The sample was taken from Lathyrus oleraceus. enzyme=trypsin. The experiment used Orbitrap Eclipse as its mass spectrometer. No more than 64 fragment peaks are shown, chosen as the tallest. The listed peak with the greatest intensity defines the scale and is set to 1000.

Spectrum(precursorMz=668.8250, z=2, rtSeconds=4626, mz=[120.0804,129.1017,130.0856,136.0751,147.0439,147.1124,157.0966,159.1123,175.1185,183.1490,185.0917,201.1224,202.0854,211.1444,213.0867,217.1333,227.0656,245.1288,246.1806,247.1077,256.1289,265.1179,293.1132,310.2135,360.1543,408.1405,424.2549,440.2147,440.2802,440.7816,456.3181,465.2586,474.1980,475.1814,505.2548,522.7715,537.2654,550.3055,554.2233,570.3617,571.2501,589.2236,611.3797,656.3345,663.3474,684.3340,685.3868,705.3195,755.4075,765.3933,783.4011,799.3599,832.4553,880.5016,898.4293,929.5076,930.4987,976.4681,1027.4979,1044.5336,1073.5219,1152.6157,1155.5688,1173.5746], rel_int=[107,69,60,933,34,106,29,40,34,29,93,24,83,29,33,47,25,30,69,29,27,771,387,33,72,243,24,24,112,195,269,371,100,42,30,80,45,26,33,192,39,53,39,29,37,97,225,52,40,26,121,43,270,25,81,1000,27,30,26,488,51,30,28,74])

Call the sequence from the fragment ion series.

Neutral precursor mass: 1335.635 Da, from m/z 668.8250 at charge 2+.

y series read C-terminus first; origin at water plus a proton (19.018):
y1 147.1124: +128.0946 = K
y2 246.1806: +99.0682 = V
y4 456.3181: +210.1375 = a gap consistent with L/I + P
y5 570.3617: +114.0436 = N
y6 685.3868: +115.0251 = D
y7 832.4553: +147.0685 = F
y8 929.5076: +97.0523 = P
y9 1044.5336: +115.0260 = D
y10 1173.5746: +129.0410 = E
Last y ion to whole peptide (MH+): 163.07 = Y

The b series goes from the N-terminus, and its starting value is a proton (1.007):
b2 293.1132: +292.1059 = a gap consistent with E + Y
b3 408.1405: +115.0273 = D

That gives YEDPFDN[gap 210.1375]VK; these steps do not settle the rest.

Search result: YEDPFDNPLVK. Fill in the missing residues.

- PL: calculated 210.137, observed 210.1375
The whole peptide comes to 1335.635 Da, against 1335.635 measured.

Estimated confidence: 0.99
Fragment assignments:
* 120.0804 = immonium F
* 129.1017 = y1-H2O
* 130.0856 = y1-NH3
* 136.0751 = immonium Y
* 147.1124 = y1
* 183.1490 = internal-PL-CO
* 185.0917 = internal-DP-CO
* 211.1444 = internal-PL
* 213.0867 = internal-DP
* 217.1333 = internal-PF-CO
* 245.1288 = internal-PF
* 246.1806 = y2
* 265.1179 = a2
* 293.1132 = b2
* 310.2135 = internal-PLV
* 360.1543 = internal-DPF
* 408.1405 = b3
* 424.2549 = internal-NPLV
* 440.2147 = internal-DNPL
* 456.3181 = y4
* 465.2586 = y8++
* 474.1980 = internal-PFDN
* 475.1814 = internal-DPFD
* 522.7715 = y9++
* 570.3617 = y5
* 571.2501 = internal-PFDNP
* 684.3340 = internal-PFDNPL
* 685.3868 = y6
* 832.4553 = y7
* 929.5076 = y8
* 1044.5336 = y9
* 1155.5688 = y10-H2O
* 1173.5746 = y10